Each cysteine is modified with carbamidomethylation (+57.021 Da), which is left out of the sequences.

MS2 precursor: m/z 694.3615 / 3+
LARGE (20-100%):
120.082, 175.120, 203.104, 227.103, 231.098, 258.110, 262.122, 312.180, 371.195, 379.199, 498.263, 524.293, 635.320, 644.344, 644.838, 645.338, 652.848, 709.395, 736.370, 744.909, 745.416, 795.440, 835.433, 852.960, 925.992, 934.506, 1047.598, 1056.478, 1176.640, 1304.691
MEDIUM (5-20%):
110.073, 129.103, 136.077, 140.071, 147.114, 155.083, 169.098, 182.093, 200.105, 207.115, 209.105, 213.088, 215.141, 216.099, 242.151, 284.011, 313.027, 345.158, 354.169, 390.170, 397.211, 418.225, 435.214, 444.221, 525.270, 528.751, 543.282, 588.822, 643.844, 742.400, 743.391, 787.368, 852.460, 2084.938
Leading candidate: TEFNTAIQEIVVTHWHR
Confidence: confident
PTMs: none
Elemental formula: C94H141N27O27
Bonds covered: 15 of 16
Organism: Homo sapiens
Observed mass: 2080.063 Da
What each peak is: 175.120 is y(1), 312.180 is y(2), 498.263 is y(3), 635.320 is y(4), 736.370 is y(5), 835.433 is y(6), 418.225 is y(6)^2, 934.506 is y(7), 1047.598 is y(8), 524.293 is y(8)^2, 1176.640 is y(9), 588.822 is y(9)^2, 1304.691 is y(10), 652.848 is y(10)^2, 709.395 is y(11)^2, 744.909 is y(12)^2, 795.440 is y(13)^2, 852.460 is y(14)^2, 925.992 is y(15)^2, 231.098 is b(2), 643.844 is y(10)-H2O^2, 644.344 is y(10)-NH3^2, 213.088 is b(2)-H2O, 203.104 is a(2), 216.099 is NT internal, 242.151 is IQ internal, 258.110 is QE internal, 262.122 is FN internal, 371.195 is IQE internal, 110.073 is Imm-H, 120.082 is Imm-F, 745.416 is y(12)^2+i, 852.960 is y(14)^2+i

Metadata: The sample material stems from Homo sapiens. Peptide fragmentation: HCD.